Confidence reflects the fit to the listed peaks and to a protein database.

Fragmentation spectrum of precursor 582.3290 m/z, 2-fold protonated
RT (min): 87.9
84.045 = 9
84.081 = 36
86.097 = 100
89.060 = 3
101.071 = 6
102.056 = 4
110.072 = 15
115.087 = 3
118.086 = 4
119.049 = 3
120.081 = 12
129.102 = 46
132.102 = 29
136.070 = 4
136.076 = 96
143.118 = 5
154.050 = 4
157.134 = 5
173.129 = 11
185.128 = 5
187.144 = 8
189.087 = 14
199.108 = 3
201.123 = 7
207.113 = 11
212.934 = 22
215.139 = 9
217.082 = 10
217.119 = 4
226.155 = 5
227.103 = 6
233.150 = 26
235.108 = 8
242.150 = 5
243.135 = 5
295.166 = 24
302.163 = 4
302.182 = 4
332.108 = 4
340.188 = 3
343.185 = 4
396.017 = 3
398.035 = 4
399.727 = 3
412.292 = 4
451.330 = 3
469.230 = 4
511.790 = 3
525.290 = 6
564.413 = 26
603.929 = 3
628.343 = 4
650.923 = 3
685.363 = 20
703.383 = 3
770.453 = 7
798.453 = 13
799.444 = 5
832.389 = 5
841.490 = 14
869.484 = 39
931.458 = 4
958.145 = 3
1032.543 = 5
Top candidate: RETLQGLAYL
How sure: about even
Other possibilities: TGRAADLLAYI, about even
Peaks accounted for for the leading candidate:
84.045	imm(E-H2O)
86.097	imm(L/I)
101.071	imm(Q)
102.056	imm(E)
132.102	y1
136.076	imm(Y)
157.134	LA-CO internal
185.128	LA internal
187.144	TL-CO internal
207.113	AY-CO internal
215.139	TL internal
235.108	AY internal
242.150	LQ internal
295.166	y2
343.185	b6(2+)
399.727	b7(2+)
628.343	b5
685.363	b6
770.453	a7
798.453	b7
841.490	a8
869.484	b8
1032.543	b9

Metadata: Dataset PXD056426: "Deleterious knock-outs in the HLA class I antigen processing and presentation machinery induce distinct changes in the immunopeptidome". This sample is of Homo sapiens origin. Sample conditions: strain: HAP1; material: cultured cells; extract: HLA class I immunopeptides (W6/32 immunoprecipitation). The peptides under study were measured in the absence of a protease digestion step. Acquisition: HCD on Q Exactive HF.